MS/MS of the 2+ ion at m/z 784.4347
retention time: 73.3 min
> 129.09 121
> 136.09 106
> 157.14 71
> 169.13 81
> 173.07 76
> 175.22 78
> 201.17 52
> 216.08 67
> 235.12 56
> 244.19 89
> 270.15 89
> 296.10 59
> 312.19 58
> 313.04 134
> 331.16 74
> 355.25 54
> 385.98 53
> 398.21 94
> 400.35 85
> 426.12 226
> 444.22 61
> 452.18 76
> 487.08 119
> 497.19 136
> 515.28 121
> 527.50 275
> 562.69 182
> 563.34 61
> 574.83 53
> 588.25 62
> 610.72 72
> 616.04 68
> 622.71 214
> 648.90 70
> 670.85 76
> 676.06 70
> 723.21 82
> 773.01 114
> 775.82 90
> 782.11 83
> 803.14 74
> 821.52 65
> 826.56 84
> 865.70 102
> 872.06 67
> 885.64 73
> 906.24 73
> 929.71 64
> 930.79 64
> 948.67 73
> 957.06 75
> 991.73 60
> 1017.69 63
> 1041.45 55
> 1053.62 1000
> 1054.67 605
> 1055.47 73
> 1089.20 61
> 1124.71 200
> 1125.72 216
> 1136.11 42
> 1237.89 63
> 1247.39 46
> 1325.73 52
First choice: DGASLAPATLFVHIR
Confidence: secure, 99%
Could also be: none close
Modified residues: none
Precursor mass error: +1.9 ppm
Explained intensity: 51%
Backbone bonds with an ion: 7 of 14
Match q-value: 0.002
Protein: 1-phosphatidylinositol 4,5-bisphosphate phosphodiesterase delta-3 (Plcd3, Q8K2J0)
Position in protein: 767-781
Organism: Mus musculus
Ion assignments: y(1)-H2O = 157.14; b(2) = 173.07; y(1) = 175.22; a(3) = 216.08; b(3) = 244.19; y(2)-H2O = 270.15; b(4)-H2O = 313.04; b(4) = 331.16; b(5)-H2O = 426.12; b(5) = 444.22; b(6)-H2O = 497.19; b(6) = 515.28; y(9)++ = 527.50; y(7) = 885.64; y(9) = 1053.62; y(9) isotope = 1054.67; y(10) = 1124.71; b(12)-H2O = 1125.72; y(11) = 1237.89

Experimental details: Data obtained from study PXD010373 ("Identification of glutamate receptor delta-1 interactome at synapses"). Organism(s): Mus musculus. The proteins had been digested by trypsin. Instrument: Orbitrap Fusion Lumos (fragmentation by HCD). Fragment masses are of low resolution, good to about 0.5 m/z.